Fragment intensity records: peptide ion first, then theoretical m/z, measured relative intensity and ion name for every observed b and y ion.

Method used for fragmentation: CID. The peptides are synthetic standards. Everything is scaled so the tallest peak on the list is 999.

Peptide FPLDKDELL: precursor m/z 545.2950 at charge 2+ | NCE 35
[
mz 245.186 abund 170 "y2"
mz 358.213 abund 60 "b3"
mz 358.684 abund 40 "b6++"
mz 374.229 abund 10 "y3"
mz 423.206 abund 100 "b7++"
mz 471.761 abund 999 "y8++"
mz 473.239 abund 60 "b4"
mz 479.748 abund 869 "b8++"
mz 489.255 abund 40 "y4"
mz 601.334 abund 50 "b5"
mz 617.350 abund 40 "y5"
mz 716.361 abund 40 "b6"
mz 732.377 abund 160 "y6"
mz 845.461 abund 490 "y7"
mz 942.514 abund 70 "y8"
mz 958.488 abund 210 "b8"
]

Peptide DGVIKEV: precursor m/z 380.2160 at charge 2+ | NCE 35
[
mz 118.086 abund 30 "y1"
mz 173.056 abund 40 "b2"
mz 244.658 abund 10 "y4++"
mz 247.129 abund 20 "y2"
mz 272.124 abund 509 "b3"
mz 294.192 abund 40 "y5++"
mz 321.676 abund 20 "b6++"
mz 322.703 abund 10 "y6++"
mz 375.224 abund 70 "y3"
mz 385.208 abund 20 "b4"
mz 488.308 abund 999 "y4"
mz 587.376 abund 60 "y5"
mz 642.346 abund 120 "b6"
]

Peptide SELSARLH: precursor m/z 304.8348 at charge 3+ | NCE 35
[
mz 156.077 abund 20 "y1"
mz 217.082 abund 220 "b2"
mz 248.653 abund 20 "y4++"
mz 292.169 abund 80 "y5++"
mz 322.672 abund 80 "b6++"
mz 348.711 abund 999 "y6++"
mz 413.233 abund 30 "y7++"
mz 496.299 abund 20 "y4"
]

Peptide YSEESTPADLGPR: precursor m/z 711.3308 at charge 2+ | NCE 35
[
mz 251.103 abund 20 "b2"
mz 272.172 abund 20 "y2"
mz 329.193 abund 90 "y3"
mz 363.201 abund 20 "y7++"
mz 380.145 abund 30 "b3"
mz 442.277 abund 150 "y4"
mz 509.188 abund 130 "b4"
mz 557.304 abund 50 "y5"
mz 586.283 abund 40 "y11++"
mz 596.220 abund 50 "b5"
mz 628.341 abund 20 "y6"
mz 629.799 abund 20 "y12++"
mz 697.268 abund 150 "b6"
mz 725.394 abund 999 "y7"
mz 826.442 abund 250 "y8"
mz 913.474 abund 270 "y9"
mz 980.384 abund 60 "b9"
mz 1042.516 abund 110 "y10"
mz 1093.468 abund 50 "b10"
mz 1150.490 abund 10 "b11"
mz 1171.559 abund 40 "y11"
]